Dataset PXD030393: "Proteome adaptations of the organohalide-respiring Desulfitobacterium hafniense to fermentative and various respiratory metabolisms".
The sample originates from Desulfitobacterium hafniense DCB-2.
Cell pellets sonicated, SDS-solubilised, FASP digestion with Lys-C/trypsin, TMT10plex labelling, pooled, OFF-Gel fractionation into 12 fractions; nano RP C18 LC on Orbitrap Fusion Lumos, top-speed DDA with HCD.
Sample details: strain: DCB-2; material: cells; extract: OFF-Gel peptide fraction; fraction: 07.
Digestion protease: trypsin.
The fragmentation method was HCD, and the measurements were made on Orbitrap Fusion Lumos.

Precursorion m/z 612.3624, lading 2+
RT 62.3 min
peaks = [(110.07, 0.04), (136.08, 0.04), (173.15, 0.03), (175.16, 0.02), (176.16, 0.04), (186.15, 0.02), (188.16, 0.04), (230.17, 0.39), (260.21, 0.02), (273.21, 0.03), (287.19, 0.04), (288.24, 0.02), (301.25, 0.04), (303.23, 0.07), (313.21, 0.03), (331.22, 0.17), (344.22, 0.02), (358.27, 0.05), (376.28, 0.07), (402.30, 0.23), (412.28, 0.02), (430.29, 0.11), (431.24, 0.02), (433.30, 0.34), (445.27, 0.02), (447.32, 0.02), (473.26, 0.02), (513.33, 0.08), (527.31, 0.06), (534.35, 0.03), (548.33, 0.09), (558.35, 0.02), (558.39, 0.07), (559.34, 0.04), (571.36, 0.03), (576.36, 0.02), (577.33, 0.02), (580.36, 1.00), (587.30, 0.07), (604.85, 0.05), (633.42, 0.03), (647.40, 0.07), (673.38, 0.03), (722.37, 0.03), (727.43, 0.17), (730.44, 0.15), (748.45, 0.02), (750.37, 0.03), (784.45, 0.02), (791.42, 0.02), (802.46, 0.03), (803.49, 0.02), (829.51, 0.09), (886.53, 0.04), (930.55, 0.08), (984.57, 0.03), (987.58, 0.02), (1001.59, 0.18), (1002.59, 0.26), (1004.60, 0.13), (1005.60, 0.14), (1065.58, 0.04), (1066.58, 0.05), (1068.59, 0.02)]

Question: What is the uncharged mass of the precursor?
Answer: 1222.710 Da. Working: subtract the proton mass 1.00728 from the m/z, then multiply by 2.

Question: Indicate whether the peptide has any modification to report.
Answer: Yes, this peptide has a TMT 6/10/11-plex tag on the N-terminus, oxidation on M3 and a TMT 6/10/11-plex tag on K7.

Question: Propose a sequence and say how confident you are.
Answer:
- [+229.1629]-TVM[+15.9949]VDGK[+229.1629]	0.99

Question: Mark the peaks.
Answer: tag ion at 230.17; a1 at 303.23; b1 at 331.22; y1-H2O at 358.27; y1 at 376.28; a2 at 402.30; b2-H2O at 412.28; b2 at 430.29; y2 at 433.30; b3-CH4SO at 513.33; y3 at 548.33; b3 at 577.33; prec-CH4SO++ at 580.36; y4 at 647.40; b5-CH4SO at 727.43; y5-CH4SO at 730.44; b6-CH4SO at 784.45; b5 at 791.42; y6-CH4SO at 829.51

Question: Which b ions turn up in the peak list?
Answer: b1, b2, b3 and b5.

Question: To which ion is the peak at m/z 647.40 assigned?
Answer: The signal at m/z 647.40 corresponds to y4, namely the last 4 residues (VDGK), charge 1+.